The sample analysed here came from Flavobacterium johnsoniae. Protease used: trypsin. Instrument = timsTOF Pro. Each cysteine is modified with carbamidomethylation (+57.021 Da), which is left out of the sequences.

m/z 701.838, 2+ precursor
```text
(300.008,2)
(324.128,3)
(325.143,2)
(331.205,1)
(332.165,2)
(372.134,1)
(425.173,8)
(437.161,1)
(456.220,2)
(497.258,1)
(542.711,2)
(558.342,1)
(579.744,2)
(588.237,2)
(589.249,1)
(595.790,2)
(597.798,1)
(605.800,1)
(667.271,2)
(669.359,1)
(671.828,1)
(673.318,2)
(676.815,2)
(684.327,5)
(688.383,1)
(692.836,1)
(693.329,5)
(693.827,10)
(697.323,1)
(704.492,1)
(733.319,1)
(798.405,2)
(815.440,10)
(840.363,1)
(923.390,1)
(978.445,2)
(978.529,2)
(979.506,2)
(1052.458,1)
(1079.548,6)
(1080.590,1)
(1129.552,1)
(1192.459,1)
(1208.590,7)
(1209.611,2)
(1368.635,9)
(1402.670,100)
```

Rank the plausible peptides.
1. GHETYQEINGVR (confidence 0.99)

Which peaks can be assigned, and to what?
- 324.128: b3
- 331.205: y3
- 425.173: b4
- 558.342: y5
- 588.237: b5
- 595.790: y10-H2O 2+
- 669.359: y6-H2O
- 673.318: y11 2+
- 692.836: precursor-H2O 2+
- 693.329: precursor-NH3 2+
- 798.405: y7-NH3
- 815.440: y7
- 1079.548: y9
- 1208.590: y10

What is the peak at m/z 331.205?
m/z 331.205 represents y3, namely the last 3 residues (GVR), charge 1+.

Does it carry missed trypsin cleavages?
None.